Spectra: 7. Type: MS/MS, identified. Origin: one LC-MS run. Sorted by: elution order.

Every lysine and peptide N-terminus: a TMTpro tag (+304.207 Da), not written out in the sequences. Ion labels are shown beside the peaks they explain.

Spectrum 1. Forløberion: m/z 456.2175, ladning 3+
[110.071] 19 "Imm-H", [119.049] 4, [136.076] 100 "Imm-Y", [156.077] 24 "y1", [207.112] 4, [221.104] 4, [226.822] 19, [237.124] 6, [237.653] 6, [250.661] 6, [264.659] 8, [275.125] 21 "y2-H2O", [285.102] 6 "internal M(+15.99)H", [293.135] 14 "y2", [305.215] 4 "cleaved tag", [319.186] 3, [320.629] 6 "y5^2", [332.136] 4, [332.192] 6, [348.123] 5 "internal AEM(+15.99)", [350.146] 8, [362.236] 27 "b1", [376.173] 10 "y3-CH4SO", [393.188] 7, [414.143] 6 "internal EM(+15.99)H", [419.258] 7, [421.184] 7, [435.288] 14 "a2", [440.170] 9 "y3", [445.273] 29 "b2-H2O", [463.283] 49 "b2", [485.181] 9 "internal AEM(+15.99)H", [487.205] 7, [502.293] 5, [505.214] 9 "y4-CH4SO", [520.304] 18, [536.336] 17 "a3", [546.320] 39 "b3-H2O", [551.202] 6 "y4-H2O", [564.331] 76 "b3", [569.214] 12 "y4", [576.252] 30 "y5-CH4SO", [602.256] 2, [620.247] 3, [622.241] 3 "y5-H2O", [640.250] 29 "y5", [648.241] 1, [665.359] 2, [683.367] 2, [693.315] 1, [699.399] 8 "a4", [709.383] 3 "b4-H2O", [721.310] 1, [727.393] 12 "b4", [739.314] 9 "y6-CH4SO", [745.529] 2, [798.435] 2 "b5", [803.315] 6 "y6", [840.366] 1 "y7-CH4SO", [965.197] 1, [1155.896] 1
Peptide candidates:
* GTTYAEM(+15.99)HH - 0.99
Intensity explained: 81%
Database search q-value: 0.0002
Observed mass: 1365.631 Da
Residues whose order the peaks leave open: none

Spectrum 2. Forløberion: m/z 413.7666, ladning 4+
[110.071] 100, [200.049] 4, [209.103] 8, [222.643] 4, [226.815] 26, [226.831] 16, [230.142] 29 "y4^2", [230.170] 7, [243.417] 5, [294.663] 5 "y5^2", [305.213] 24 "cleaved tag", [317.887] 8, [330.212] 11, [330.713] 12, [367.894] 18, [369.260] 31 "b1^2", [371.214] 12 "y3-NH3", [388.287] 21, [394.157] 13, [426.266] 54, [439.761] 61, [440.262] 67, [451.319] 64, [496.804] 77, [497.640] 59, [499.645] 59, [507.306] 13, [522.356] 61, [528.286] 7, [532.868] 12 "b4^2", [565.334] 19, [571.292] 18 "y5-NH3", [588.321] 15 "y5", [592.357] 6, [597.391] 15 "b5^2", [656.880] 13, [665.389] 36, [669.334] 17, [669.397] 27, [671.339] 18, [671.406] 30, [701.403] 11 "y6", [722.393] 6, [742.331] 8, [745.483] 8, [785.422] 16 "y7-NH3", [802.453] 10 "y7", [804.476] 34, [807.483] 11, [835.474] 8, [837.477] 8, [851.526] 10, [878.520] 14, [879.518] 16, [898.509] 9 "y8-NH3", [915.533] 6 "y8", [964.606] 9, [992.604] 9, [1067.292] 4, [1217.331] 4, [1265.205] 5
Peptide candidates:
* KLTLEAGRR - 0.90
Intensity explained: 16%
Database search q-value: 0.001
Observed mass: 1651.037 Da
Residues whose order the peaks leave open: A6-R9

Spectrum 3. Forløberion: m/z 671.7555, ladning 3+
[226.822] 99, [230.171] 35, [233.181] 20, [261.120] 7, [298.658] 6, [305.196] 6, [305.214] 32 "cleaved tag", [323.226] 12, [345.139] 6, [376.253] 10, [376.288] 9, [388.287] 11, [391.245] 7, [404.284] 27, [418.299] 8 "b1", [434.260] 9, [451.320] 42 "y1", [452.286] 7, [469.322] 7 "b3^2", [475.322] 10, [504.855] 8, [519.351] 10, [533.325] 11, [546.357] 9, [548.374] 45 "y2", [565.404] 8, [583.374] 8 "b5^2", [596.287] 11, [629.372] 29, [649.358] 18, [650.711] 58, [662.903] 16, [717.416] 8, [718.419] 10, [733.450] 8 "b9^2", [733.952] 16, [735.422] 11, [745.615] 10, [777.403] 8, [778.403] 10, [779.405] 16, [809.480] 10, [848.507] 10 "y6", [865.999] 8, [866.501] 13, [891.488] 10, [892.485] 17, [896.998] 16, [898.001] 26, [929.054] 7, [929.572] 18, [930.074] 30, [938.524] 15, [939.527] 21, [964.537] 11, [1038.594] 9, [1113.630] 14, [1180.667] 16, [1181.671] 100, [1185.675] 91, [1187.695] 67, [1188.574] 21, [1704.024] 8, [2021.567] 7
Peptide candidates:
* IKSVEASAAPK - 0.90
Intensity explained: 13%
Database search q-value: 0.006
Observed mass: 2012.245 Da
Residues whose order the peaks leave open: K2-S3, V4-E5, A6-A9

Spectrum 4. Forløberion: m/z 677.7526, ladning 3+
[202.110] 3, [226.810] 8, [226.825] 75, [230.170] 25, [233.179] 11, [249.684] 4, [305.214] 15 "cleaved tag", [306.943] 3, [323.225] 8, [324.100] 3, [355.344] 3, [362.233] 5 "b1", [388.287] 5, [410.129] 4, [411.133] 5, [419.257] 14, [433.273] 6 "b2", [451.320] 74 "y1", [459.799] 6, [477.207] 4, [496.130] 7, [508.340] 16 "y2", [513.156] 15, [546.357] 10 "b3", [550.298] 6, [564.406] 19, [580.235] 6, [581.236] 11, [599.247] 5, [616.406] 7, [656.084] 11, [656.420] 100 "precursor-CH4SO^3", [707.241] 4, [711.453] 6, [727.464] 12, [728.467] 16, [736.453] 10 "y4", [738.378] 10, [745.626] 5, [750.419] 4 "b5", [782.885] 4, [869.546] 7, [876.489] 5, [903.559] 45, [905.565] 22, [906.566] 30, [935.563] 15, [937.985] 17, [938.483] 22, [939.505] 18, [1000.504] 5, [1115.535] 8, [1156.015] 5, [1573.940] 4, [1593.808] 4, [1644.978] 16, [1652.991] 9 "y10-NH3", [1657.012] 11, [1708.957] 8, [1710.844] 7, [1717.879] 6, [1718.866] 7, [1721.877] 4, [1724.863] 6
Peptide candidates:
* GAIGM(+15.99)LKVEGK - 0.99
Intensity explained: 29%
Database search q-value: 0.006
Observed mass: 2030.236 Da
Residues whose order the peaks leave open: G4-M5, L6-K7, V8-E9

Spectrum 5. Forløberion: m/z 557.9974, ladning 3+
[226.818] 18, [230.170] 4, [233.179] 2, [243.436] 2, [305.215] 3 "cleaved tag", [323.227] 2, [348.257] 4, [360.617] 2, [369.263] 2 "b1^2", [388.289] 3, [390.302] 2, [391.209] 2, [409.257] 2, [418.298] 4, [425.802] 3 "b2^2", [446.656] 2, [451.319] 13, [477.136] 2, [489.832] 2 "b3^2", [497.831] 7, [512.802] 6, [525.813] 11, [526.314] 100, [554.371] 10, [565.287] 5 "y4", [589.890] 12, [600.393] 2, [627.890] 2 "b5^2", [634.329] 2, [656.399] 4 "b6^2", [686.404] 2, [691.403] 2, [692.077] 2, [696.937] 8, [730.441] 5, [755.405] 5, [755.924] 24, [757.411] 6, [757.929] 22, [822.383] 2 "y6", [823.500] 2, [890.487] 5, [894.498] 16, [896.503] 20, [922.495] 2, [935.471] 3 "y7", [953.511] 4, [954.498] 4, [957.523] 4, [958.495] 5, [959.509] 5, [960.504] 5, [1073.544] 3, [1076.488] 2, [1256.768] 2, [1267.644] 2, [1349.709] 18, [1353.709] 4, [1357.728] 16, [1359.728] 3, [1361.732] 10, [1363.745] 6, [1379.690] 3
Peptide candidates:
* KIQEFGWR - 0.85
* another sequence or form - 0.15
Intensity explained: 6%
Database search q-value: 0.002
Observed mass: 1670.970 Da
Residues whose order the peaks leave open: W7-R8

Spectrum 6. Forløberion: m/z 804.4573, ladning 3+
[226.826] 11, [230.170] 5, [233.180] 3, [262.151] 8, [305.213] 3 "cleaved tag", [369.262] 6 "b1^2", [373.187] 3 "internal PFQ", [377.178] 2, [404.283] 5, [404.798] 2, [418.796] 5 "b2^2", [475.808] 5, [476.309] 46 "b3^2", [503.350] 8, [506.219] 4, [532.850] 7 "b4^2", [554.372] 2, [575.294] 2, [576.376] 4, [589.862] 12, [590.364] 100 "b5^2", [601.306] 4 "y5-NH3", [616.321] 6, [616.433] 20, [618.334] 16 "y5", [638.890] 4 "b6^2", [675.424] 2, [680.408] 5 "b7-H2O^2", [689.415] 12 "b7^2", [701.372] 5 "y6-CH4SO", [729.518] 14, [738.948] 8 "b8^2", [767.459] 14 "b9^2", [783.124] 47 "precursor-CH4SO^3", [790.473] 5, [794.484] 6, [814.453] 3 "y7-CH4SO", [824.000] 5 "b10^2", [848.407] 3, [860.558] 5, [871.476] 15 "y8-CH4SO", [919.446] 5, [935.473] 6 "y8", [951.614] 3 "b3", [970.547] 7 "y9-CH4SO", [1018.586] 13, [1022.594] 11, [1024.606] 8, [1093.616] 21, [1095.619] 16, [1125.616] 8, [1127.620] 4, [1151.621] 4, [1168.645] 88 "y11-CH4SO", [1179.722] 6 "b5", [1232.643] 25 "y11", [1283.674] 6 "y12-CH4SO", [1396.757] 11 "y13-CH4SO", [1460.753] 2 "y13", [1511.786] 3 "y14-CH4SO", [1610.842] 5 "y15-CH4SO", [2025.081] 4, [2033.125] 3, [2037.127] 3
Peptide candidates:
* KVDIDPTVGLM(+15.99)PFQAR - 0.99
Intensity explained: 67%
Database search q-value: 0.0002
Observed mass: 2410.350 Da
Residues whose order the peaks leave open: P12-R16
Likely interfering peptide: VVLIMGTGSNNTAQTIEDSR, 3+, precursor 804.09. Ions: 262.151 is y2 | 377.178 is y3 | 503.350 is b2 | 506.219 is y4 | 616.433 is b3 | 729.518 is b4 | 848.407 is y7 | 860.558 is b5 | 919.446 is y8

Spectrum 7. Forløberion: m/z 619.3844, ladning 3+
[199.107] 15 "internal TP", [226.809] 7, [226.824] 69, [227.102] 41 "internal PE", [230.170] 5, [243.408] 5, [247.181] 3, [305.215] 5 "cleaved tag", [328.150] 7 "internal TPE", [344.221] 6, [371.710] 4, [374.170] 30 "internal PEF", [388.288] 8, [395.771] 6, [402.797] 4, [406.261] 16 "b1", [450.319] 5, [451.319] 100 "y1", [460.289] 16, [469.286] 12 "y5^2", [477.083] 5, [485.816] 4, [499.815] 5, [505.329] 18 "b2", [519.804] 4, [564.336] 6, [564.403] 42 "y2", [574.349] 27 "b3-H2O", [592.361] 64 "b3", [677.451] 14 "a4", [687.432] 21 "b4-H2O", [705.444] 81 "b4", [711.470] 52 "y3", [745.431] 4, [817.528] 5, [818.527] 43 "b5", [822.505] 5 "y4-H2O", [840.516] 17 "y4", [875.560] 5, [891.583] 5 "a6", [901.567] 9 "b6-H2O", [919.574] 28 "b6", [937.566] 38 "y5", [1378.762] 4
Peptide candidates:
* TVSILTPEFIK - 0.99
Intensity explained: 79%
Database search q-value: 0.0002
Observed mass: 1855.131 Da
Residues whose order the peaks leave open: none

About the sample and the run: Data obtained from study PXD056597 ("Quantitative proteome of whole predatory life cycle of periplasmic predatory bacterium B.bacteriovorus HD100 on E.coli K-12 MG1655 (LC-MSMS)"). The sample originates from Bdellovibrio bacteriovorus HD100. The study measures the proteome of the predatory bacterium Bdellovibrio bacteriovorus HD100 across its whole predatory life cycle on Escherichia coli K-12 MG1655 prey, sampling from 15 min to 7 h after mixing, plus attack-phase predator and prey-only controls. Each biological replicate (five in total) was TMTpro 18-plex labelled with a pooled reference, then fractionated at high pH before LC-MS/MS. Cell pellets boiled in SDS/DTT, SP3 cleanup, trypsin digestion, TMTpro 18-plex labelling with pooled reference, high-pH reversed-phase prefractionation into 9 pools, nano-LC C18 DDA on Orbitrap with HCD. Sample conditions: strain: HD100 and K-12 MG1655; material: cell pellet; genotype: wild type; medium: Ca/HEPES buffer. Protease for the digest: trypsin. The instrument in this experiment was Orbitrap Fusion Lumos.